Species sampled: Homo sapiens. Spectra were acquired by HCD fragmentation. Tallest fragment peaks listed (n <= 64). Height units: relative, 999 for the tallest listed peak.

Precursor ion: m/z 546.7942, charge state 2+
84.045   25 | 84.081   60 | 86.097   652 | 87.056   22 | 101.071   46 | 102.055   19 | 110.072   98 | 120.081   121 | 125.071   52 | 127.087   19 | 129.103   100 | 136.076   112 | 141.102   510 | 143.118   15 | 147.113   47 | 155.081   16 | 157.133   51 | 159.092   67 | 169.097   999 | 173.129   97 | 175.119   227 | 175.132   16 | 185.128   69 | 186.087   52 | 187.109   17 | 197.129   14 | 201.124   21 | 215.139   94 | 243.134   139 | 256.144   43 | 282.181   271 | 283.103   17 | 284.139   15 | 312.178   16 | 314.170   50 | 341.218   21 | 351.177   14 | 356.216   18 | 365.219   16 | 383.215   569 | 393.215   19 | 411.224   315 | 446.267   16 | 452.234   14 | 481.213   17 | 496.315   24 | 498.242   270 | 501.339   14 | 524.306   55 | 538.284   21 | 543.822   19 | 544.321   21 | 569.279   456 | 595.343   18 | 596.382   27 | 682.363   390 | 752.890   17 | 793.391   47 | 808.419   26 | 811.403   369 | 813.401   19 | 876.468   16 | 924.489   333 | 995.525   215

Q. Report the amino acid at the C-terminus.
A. Arginine (R)

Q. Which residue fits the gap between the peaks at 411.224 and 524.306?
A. The residue mass of leucine or isoleucine (L/I) is 113.084, which matches the gap of 113.082.

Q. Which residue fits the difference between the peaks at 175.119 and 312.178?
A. The gap equals 137.059 and corresponds to histidine (H), which has a residue mass of 137.059.

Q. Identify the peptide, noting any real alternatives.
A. PALEIAN[Deamidated]AHR, probability 0.99

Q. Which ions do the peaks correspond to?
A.
m/z 169.10: b2
m/z 86.10: imm L/I
m/z 383.22: y3
m/z 141.10: a2
m/z 569.28: y5
m/z 682.36: y6
m/z 811.40: y7
m/z 924.49: y8
m/z 411.22: b4
m/z 282.18: b3
m/z 498.24: y4
m/z 175.12: y1
m/z 995.53: y9
m/z 243.13: internal-LE
m/z 110.07: imm H
m/z 215.14: internal-LE-28
m/z 185.13: internal-AL
m/z 524.31: b5
m/z 157.13: internal-AL-28
m/z 314.17: internal-ALE
m/z 793.39: y7-18
m/z 84.05: imm E-18
m/z 496.32: a5
m/z 538.28: prec-17(2+)
m/z 393.22: b4-18
m/z 102.06: imm E
m/z 595.34: b6
m/z 356.22: internal-LEI
m/z 481.21: y4-17
m/z 312.18: y2